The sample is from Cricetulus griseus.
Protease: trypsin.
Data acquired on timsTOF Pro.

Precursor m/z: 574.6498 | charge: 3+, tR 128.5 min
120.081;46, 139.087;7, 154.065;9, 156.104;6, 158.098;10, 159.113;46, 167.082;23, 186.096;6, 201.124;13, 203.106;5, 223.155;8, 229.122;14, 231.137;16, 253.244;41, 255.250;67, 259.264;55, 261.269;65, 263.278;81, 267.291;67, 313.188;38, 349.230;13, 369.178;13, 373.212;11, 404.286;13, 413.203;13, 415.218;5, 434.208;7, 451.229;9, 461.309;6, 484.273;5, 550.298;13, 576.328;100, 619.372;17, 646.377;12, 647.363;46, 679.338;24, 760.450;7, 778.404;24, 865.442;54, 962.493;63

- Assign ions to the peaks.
  451.229 -> y_3, 550.298 -> y_4, 679.338 -> y_5, 778.404 -> y_6, 865.442 -> y_7, 962.493 -> y_8, 404.286 -> b_1, 461.309 -> b_2, 576.328 -> b_3, 647.363 -> b_4, 760.450 -> b_5, 434.208 -> y_3-NH3, 619.372 -> a_4, 413.203 -> internal PSVE, 415.218 -> internal SVEV, 120.081 -> immonium F

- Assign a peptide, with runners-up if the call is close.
  (tmtpro)-VGDAIPSVEVFER - 99%